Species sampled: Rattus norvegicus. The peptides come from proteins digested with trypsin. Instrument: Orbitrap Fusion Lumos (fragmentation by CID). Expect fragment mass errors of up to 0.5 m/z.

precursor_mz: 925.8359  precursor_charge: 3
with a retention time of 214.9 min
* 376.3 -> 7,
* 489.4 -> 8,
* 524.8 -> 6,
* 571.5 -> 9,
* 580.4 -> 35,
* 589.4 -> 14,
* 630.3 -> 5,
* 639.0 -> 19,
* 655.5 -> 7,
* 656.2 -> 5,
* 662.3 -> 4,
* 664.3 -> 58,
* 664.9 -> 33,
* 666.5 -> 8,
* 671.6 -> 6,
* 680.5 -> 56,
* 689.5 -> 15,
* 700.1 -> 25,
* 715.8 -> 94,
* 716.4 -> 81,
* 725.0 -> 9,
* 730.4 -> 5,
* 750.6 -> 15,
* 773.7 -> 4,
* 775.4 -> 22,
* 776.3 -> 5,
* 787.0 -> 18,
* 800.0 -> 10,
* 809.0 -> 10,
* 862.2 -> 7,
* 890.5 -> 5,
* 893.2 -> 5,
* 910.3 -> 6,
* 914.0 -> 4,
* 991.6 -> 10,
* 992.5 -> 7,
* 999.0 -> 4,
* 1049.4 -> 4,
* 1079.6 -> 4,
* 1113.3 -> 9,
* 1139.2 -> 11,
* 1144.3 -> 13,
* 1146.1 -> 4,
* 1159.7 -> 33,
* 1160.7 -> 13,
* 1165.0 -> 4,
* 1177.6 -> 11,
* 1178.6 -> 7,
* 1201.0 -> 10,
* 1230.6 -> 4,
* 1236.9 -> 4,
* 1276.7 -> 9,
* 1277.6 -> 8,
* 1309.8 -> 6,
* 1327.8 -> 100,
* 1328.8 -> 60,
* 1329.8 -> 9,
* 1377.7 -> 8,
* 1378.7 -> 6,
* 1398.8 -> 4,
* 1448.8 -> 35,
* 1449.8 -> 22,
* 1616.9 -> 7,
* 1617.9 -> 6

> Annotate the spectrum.
y1 (376.3); y2 (489.4); y4 (730.4); y5 (890.5); y8 (1159.7); y8++ (580.4); y9 (1230.6); y10 (1327.8); y10++ (664.3); y11 (1398.8); y11++ (700.1); y12++ (750.6); b4 (662.3); b5 (775.4); b9 (1177.6); b9++ (589.4); b10 (1276.7); b10++ (639.0); b11 (1377.7); b11++ (689.5); b12 (1448.8); b12++ (725.0); b13++ (773.7); b14 (1616.9); b14++ (809.0); b20++ (1144.3); b21++ (1201.0); y10-H2O (1309.8); b11-H2O++ (680.5); b12-H2O++ (715.8); y13++ or b14-H2O++ (800.0); y6 or b7 (991.6); b5 13C (776.3); y8 13C (1160.7); b9 13C (1178.6); b10 13C (1277.6); y10 13C (1328.8); b11 13C (1378.7); b12 13C (1449.8); b14 13C (1617.9)

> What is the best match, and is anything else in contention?
(tmt)-LGFDISEGEVTAPAPATC(cam)QILK(tmt)
Match probability: 99%